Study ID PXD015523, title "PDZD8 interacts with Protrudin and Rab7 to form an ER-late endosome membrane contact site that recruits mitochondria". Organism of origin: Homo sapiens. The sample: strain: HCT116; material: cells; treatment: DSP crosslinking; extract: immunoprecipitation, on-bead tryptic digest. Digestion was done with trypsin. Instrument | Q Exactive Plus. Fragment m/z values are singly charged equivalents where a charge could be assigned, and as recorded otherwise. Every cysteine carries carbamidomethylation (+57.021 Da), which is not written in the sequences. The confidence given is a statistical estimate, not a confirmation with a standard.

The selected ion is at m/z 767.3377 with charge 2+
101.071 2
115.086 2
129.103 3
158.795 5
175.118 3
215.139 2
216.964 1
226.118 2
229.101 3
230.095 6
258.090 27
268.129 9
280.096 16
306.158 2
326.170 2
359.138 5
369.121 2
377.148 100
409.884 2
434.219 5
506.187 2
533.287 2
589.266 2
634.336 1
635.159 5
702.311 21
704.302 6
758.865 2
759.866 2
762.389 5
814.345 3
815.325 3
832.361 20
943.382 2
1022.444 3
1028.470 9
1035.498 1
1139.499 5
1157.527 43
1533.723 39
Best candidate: NKNTMN(deam)GAPVEPCT (0.85)
PTMs: deamidation on N6
Theoretical neutral mass: 1532.6599 Da
Bonds covered: 5 of 13
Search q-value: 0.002
From protein: C2 domain-containing protein 2 (C2CD2, Q9Y426)
Location: 683-696
Order not fixed by the main ion series: N1-N6, G7-A8, P9-V10, C13-T14
Annotated peaks:
ion	m/z
y2 +CT	280.096
y3 +P	377.148
y4 +E	506.187
y6 +PV	702.311
b6	704.302
b8 +GA	832.361
b11 +PVE	1157.527
y3-H2O	359.138
b2-NH3	226.118
b8-H2O	814.345
internal PC-CO	230.095
internal PC	258.090
internal PVE	326.170